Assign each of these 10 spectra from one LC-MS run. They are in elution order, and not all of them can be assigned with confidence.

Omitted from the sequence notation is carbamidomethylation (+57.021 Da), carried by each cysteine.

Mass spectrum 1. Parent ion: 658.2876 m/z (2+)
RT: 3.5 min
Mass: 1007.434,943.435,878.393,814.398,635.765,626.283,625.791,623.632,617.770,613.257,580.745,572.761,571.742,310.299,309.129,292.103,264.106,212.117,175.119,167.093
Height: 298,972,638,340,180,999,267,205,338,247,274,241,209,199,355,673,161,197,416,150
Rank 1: none found

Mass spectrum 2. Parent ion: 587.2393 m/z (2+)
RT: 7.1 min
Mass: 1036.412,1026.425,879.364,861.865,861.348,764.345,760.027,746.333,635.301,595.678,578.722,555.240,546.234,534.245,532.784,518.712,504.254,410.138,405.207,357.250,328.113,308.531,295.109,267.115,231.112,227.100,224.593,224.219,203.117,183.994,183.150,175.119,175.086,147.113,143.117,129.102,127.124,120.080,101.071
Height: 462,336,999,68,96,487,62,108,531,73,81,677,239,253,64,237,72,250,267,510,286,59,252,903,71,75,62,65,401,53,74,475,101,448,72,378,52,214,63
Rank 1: M(ox)FDETETER
How sure: 99%
Chemical formula: C47H72N12O21S
Error: -1.3 ppm
Backbone bonds with an ion: 7 of 8
Stretches of unproven order: T7-E8
Interpreted peaks: 175.119 = y(1)+, 405.207 = y(3)+, 534.245 = y(4)+, 635.301 = y(5)+, 764.345 = y(6)+, 879.364 = y(7)+, 1026.425 = y(8)+, 295.109 = b(2)+, 410.138 = b(3)+, 746.333 = y(6)-H2O+, 861.348 = y(7)-H2O+, 231.112 = b(2)-CH4SO+, 267.115 = a(2)+, 555.240 = p-CH4SO++, 578.722 = p-NH3++, 120.080 = imm. F

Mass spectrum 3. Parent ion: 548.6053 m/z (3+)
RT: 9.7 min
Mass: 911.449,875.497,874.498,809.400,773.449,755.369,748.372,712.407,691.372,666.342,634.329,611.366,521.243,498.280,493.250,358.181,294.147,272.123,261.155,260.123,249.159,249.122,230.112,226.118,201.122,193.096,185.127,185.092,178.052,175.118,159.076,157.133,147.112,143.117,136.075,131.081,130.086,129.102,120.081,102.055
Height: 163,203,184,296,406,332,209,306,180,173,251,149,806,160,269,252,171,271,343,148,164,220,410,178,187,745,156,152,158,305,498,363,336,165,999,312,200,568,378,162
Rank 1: RSNYLNTEEYINK
How sure: 98%
Chemical formula: C71H110N20O25
Error: -0.6 ppm
Backbone bonds with an ion: 7 of 12
Stretches of unproven order: R1-N3, T7-E8, E9-I11
Interpreted peaks: 147.112 = y(1)+, 261.155 = y(2)+, 131.081 = y(2)++, 666.342 = y(5)+, 358.181 = b(3)+, 521.243 = b(4)+, 634.329 = b(5)+, 748.372 = b(6)+, 129.102 = y(1)-H2O+, 130.086 = y(1)-NH3+, 493.250 = a(4)+, 102.055 = imm. E, 136.075 = imm. Y

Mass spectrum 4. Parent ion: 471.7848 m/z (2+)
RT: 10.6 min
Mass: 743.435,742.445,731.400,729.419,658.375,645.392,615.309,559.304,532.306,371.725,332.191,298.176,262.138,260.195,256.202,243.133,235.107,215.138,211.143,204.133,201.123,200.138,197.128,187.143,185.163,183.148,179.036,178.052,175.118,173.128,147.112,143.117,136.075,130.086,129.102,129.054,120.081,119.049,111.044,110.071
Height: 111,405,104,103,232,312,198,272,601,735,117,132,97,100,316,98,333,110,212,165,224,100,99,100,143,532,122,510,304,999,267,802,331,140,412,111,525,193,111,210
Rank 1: SIPLSLQGK
How sure: 95%
Chemical formula: C42H75N11O13
Error: +0.5 ppm
Backbone bonds with an ion: 6 of 8
Stretches of unproven order: S1-I2, S5-L6
Interpreted peaks: 147.112 = y(1)+, 204.133 = y(2)+, 332.191 = y(3)+, 532.306 = y(5)+, 645.392 = y(6)+, 742.445 = y(7)+, 371.725 = y(7)++, 201.123 = b(2)+, 298.176 = b(3)+, 129.102 = y(1)-H2O+, 130.086 = y(1)-NH3+, 173.128 = a(2)+

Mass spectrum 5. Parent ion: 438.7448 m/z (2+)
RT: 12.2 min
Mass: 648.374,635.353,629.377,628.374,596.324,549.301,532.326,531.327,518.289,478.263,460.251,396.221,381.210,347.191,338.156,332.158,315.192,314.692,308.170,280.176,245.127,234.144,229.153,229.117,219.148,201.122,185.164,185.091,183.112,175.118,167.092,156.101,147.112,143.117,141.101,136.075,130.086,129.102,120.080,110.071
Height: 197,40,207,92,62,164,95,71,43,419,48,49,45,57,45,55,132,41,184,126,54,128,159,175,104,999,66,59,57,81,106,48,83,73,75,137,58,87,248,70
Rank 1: DIVAPFSK
How sure: 95%
Chemical formula: C41H65N9O12
Error: -0.3 ppm
Backbone bonds with an ion: 6 of 7
Stretches of unproven order: D1-I2
Interpreted peaks: 147.112 = y(1)+, 234.144 = y(2)+, 381.210 = y(3)+, 478.263 = y(4)+, 549.301 = y(5)+, 648.374 = y(6)+, 229.117 = b(2)+, 129.102 = y(1)-H2O+, 130.086 = y(1)-NH3+, 460.251 = y(4)-H2O+, 201.122 = a(2)+, 245.127 = int. PF, 332.158 = int. PFS, 120.080 = imm. F

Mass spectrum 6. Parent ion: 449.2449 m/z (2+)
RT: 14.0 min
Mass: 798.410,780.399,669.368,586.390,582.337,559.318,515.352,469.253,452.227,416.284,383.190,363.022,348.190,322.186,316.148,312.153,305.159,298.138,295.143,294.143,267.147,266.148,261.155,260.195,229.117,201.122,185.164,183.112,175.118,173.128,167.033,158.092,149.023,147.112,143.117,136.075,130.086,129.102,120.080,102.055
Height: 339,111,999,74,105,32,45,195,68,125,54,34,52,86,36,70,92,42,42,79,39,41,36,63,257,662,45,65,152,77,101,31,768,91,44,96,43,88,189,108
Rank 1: VESLFFR
How sure: 95%
Chemical formula: C43H64N10O11
Error: -0.4 ppm
Backbone bonds with an ion: 6 of 6
Stretches of unproven order: none
Interpreted peaks: 175.118 = y(1)+, 322.186 = y(2)+, 469.253 = y(3)+, 582.337 = y(4)+, 669.368 = y(5)+, 798.410 = y(6)+, 229.117 = b(2)+, 316.148 = b(3)+, 158.092 = y(1)-NH3+, 305.159 = y(2)-NH3+, 452.227 = y(3)-NH3+, 780.399 = y(6)-H2O+, 298.138 = b(3)-H2O+, 201.122 = a(2)+, 267.147 = int. FF-CO, 295.143 = int. FF, 348.190 = int. SLF, 102.055 = imm. E, 120.080 = imm. F

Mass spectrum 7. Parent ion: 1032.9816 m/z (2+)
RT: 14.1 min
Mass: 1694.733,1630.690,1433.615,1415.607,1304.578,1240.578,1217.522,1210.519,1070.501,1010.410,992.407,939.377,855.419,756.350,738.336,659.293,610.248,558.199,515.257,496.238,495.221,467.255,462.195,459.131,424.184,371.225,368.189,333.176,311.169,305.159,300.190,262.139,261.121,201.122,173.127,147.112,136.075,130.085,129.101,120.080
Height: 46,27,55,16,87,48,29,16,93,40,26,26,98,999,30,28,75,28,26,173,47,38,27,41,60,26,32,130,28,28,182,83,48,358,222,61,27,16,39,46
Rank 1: TVVAGGFESM(ox)SQVPYYADK
How sure: 99%
Chemical formula: C92H137N21O31S
Error: -1.1 ppm
Backbone bonds with an ion: 13 of 18
Stretches of unproven order: T1-V2, G5-F7, S9-M10, S11-Q12
Interpreted peaks: 147.112 = y(1)+, 262.139 = y(2)+, 333.176 = y(3)+, 496.238 = y(4)+, 659.293 = y(5)+, 756.350 = y(6)+, 855.419 = y(7)+, 1070.501 = y(9)+, 1304.578 = y(11)+, 1433.615 = y(12)+, 1694.733 = y(15)+, 201.122 = b(2)+, 300.190 = b(3)+, 371.225 = b(4)+, 1210.519 = b(12)+, 129.101 = y(1)-H2O+, 130.085 = y(1)-NH3+, 738.336 = y(6)-H2O+, 1240.578 = y(11)-CH4SO+, 1415.607 = y(12)-H2O+, 467.255 = b(6)-H2O+, 173.127 = a(2)+, 261.121 = int. PY, 424.184 = int. PYY, 462.195 = int. M(ox)SQV, 495.221 = int. PYYA, 610.248 = int. PYYAD, 120.080 = imm. F, 136.075 = imm. Y

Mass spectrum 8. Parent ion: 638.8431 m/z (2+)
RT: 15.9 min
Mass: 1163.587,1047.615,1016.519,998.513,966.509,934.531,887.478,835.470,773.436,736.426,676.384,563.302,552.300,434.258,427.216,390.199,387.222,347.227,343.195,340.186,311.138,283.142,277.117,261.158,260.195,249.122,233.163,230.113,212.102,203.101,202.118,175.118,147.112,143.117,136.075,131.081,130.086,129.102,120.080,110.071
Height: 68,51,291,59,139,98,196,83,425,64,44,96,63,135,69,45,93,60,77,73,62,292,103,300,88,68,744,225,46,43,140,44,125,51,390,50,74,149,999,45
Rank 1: LFENPLESSLK
How sure: 99%
Chemical formula: C58H93N13O19
Error: +0.5 ppm
Backbone bonds with an ion: 10 of 10
Stretches of unproven order: none
Interpreted peaks: 147.112 = y(1)+, 260.195 = y(2)+, 347.227 = y(3)+, 434.258 = y(4)+, 563.302 = y(5)+, 676.384 = y(6)+, 773.436 = y(7)+, 387.222 = y(7)++, 887.478 = y(8)+, 1016.519 = y(9)+, 1163.587 = y(10)+, 261.158 = b(2)+, 390.199 = b(3)+, 129.102 = y(1)-H2O+, 130.086 = y(1)-NH3+, 998.513 = y(9)-H2O+, 233.163 = a(2)+, 212.102 = int. NP, 249.122 = int. FE-CO, 277.117 = int. FE, 340.186 = int. PLE, 427.216 = int. PLES, 120.080 = imm. F

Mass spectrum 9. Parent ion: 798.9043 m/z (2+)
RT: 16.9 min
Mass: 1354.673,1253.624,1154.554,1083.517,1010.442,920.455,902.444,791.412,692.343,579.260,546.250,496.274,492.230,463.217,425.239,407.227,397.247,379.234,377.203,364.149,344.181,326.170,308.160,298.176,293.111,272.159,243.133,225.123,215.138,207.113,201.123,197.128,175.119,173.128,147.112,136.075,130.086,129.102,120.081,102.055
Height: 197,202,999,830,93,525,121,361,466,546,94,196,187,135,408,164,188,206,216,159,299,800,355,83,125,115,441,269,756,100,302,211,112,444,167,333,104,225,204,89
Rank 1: ELTVAYEVLSDTEK
How sure: 99%
Chemical formula: C70H113N15O27
Error: +0.6 ppm
Backbone bonds with an ion: 11 of 13
Stretches of unproven order: E1-L2, T12-E13
Interpreted peaks: 147.112 = y(1)+, 377.203 = y(3)+, 492.230 = y(4)+, 579.260 = y(5)+, 692.343 = y(6)+, 791.412 = y(7)+, 920.455 = y(8)+, 1083.517 = y(9)+, 1154.554 = y(10)+, 1253.624 = y(11)+, 1354.673 = y(12)+, 243.133 = b(2)+, 344.181 = b(3)+, 129.102 = y(1)-H2O+, 130.086 = y(1)-NH3+, 902.444 = y(8)-H2O+, 225.123 = b(2)-H2O+, 326.170 = b(3)-H2O+, 425.239 = b(4)-H2O+, 496.274 = b(5)-H2O+, 102.055 = a(1)+, 215.138 = a(2)+, 173.128 = int. TV-CO, 201.123 = int. TV, 272.159 = int. TVA, 293.111 = int. YE, 364.149 = int. AYE, 463.217 = int. VAYE, 136.075 = imm. Y

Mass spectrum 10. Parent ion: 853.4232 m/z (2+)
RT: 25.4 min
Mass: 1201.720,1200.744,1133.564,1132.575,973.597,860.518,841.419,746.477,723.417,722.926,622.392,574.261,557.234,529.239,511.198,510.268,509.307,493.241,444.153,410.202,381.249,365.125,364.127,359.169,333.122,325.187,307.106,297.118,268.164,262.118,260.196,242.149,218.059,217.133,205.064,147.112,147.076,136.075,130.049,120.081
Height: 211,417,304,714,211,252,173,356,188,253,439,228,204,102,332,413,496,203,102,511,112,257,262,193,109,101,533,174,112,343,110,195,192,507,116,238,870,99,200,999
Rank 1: GM(ox)QGALPGLLQIFGCQ
How sure: 99%
Chemical formula: C74H120N20O22S2
Error: -0.5 ppm
Backbone bonds with an ion: 8 of 15
Stretches of unproven order: G1-M2, G4-L6, P7-L9, L10-I12
Interpreted peaks: 147.076 = y(1)+, 307.106 = y(2)+, 364.127 = y(3)+, 511.198 = y(4)+, 1132.575 = y(10)+, 205.064 = b(2)+, 333.122 = b(3)+, 574.261 = b(6)+, 841.419 = b(9)+, 130.049 = y(1)-NH3+, 444.153 = b(5)-NH3+, 510.268 = b(6)-CH4SO+, 557.234 = b(6)-NH3+, 218.059 = int. GC, 242.149 = int. LQ, 268.164 = int. LPG, 365.125 = int. FGC, 381.249 = int. LPGL, 509.307 = int. PGLLQ, 622.392 = int. PGLLQI, 120.081 = imm. F

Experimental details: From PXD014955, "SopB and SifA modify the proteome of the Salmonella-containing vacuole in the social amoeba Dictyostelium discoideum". The study's record names Dictyostelium discoideum and Salmonella enterica subsp. enterica serovar Typhimurium str. 14028S. Experimental condition: fraction: gel slice 6. Proteolysis: trypsin. The instrument in this experiment was Q Exactive; ions were fragmented by HCD.